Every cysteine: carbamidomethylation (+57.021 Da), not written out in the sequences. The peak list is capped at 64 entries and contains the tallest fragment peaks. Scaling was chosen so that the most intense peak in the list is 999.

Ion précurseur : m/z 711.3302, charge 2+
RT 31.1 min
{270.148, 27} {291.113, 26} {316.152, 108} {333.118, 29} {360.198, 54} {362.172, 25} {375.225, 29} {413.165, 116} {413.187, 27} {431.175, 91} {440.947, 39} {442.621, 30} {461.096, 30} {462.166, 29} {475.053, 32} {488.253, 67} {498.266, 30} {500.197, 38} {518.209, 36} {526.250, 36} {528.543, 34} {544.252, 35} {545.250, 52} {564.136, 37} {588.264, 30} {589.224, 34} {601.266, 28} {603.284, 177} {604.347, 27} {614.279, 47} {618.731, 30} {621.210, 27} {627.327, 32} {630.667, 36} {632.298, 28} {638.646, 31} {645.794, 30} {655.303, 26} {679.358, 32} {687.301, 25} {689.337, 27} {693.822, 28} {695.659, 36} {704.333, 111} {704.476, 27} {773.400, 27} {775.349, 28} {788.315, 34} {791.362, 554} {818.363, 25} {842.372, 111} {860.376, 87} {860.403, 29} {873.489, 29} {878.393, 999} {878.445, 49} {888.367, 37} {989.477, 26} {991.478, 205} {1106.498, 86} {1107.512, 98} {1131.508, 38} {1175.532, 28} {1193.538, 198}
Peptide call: DLSDLSSTDQGQR 99%
Modifications: none
Molecular formula: C55H92N18O26
Calculated mass: 1420.6430 Da
Matched intensity: 66%
Backbone bonds with an ion: 9 of 12
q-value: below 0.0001
Protein: Apolipoprotein B (APOB, A0A673Z788)
Precursor neutral mass: 1420.646 Da
What each peak is: 316.152 is b3 | 360.198 is y3 | 413.165 is b4-H2O | 431.175 is b4 | 488.253 is y4 | 526.250 is b5-H2O | 544.252 is b5 | 545.250 is y10-NH3^2 | 588.264 is y11-H2O^2 | 603.284 is y5 | 687.301 is y6-NH3 | 704.333 is y6 | 791.362 is y7 | 860.376 is y8-H2O | 878.393 is y8 | 991.478 is y9 | 1106.498 is y10 | 1175.532 is y11-H2O | 1193.538 is y11

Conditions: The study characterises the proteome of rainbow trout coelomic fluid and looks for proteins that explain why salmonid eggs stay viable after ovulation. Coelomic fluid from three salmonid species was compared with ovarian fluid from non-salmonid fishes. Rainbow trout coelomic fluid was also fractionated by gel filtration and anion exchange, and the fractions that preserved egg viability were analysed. Digest: trypsin. Acquisition was done on timsTOF Pro.